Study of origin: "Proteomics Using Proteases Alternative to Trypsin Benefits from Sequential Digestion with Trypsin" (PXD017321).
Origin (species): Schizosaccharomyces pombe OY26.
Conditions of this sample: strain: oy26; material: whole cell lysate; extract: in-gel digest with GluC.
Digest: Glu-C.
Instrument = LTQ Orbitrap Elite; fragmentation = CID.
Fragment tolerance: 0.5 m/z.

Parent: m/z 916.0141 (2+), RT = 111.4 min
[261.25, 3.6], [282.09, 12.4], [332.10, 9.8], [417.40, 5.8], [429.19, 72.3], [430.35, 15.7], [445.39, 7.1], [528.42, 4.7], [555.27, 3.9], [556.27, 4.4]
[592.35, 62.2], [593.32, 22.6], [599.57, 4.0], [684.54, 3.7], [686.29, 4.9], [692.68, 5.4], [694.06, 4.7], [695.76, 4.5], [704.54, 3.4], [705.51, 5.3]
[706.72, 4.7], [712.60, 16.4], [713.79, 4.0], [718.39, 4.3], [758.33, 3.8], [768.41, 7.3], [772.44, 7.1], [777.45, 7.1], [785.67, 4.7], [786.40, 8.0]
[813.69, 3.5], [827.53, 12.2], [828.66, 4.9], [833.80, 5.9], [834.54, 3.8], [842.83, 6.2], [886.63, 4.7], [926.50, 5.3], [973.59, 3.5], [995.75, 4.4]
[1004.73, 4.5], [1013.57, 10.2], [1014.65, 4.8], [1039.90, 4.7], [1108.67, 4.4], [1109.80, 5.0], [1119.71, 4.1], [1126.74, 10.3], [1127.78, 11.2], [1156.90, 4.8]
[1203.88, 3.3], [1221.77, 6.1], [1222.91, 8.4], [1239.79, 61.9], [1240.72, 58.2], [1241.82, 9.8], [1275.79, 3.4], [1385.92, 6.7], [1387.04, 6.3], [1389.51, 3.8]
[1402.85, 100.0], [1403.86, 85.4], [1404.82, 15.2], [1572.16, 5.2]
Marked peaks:
y2 +LE: 261.25
y3 +A: 332.10
y4 +P: 429.19
y5 +Y: 592.35
y6 +I: 705.51
y9 +VSL: 1004.73
y10 +D: 1119.71
y12 +GV: 1275.79
b5: 556.27
b7 +GV: 712.60
b8 +D: 827.53
b9 +V: 926.50
b10 +S: 1013.57
b11 +L: 1126.74
b12 +I: 1239.79
b13 +Y: 1402.85
b15++ +PA: 786.40
b11-H2O: 1108.67
b11-NH3: 1109.80
b12-H2O: 1221.77
b13-NH3: 1385.92
a5: 528.42
a7: 684.54
y4 isotope: 430.35
y5 isotope: 593.32
b7 isotope: 713.79
b8 isotope: 828.66
b10 isotope: 1014.65
b12 isotope: 1240.72
b13-NH3 isotope: 1387.04
b13 isotope: 1403.86
Ranked matches:
1. LSKINGVDVSLIYPALE	0.99
PTMs: none
Molecular formula: C84H139N19O26
Share of listed intensity explained: 76%
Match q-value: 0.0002
Measured neutral mass: 1830.014 Da
Order taken from the database: L1-N5, G6-V7, L16-E17